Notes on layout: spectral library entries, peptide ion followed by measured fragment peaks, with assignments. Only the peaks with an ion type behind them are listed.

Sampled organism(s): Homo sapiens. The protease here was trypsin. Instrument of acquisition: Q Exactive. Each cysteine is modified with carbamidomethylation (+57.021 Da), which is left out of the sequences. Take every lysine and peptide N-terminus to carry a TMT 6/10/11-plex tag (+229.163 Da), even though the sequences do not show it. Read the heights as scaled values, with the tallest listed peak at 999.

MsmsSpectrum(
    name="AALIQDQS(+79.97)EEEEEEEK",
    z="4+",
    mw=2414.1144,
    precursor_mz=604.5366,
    peakList=[(230.170, 350, "tag ion"), (231.097, 55, "EE-CO internal"), (241.081, 348, "EE-H2O internal"), (244.093, 80, "QD internal"), (244.157, 49, "y(2)-H2O++"), (259.092, 126, "EE internal"), (301.206, 142, "b(1)"), (344.249, 83, "a(2)"), (372.243, 555, "b(2)"), (376.275, 743, "y(1)"), (457.331, 129, "a(3)"), (485.327, 999, "b(3)"), (487.306, 129, "y(2)-H2O"), (505.317, 477, "y(2)"), (570.418, 51, "a(4)"), (598.411, 489, "b(4)"), (616.346, 88, "y(3)-H2O"), (634.358, 204, "y(3)"), (726.469, 186, "b(5)"), (745.393, 52, "y(4)-H2O"), (763.399, 101, "y(4)"), (841.493, 168, "b(6)")]
)
How sure: 99%